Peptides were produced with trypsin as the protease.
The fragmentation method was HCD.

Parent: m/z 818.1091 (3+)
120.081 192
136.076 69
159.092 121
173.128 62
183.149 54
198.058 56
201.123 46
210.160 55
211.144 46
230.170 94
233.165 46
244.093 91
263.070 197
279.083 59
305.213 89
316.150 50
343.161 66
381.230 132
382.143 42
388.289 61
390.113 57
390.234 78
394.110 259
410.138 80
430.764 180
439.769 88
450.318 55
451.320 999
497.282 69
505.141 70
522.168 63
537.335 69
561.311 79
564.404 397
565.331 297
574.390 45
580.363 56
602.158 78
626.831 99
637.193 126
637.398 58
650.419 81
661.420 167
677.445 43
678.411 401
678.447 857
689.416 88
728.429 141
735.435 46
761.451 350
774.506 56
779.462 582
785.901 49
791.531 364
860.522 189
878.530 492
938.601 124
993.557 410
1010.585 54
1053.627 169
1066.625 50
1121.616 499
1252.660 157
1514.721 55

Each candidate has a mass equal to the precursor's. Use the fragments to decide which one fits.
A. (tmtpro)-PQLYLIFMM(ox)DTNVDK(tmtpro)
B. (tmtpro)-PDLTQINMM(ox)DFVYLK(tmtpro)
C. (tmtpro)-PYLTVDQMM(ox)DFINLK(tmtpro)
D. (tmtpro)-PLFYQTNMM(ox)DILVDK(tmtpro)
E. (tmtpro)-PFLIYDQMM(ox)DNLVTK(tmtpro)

Final answer: C, (tmtpro)-PYLTVDQMM(ox)DFINLK(tmtpro).

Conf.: high, 99%
Interpreted peaks: immonium F 120.081, immonium Y 136.076, int TV-CO 173.128, int TV 201.123, int DQ 244.093, int M(ox)D 263.070, int MM(ox) 279.083, cleaved tag 305.213, int TVD 316.150, int VDQ 343.161, int MM(ox)D 394.110, int M(ox)DF 410.138, y1 451.320, int DQMM(ox) 522.168, a2 537.335, y2 564.404, b2 565.331, a3 650.419, y3-NH3 661.420, b3 678.411, y3 678.447, b4-H2O 761.451, y4-NH3 774.506, b4 779.462, y4 791.531, b5-H2O 860.522, b5 878.530, y5 938.601, b6 993.557, y6 1053.627, b7 1121.616, b8 1252.660, b10 1514.721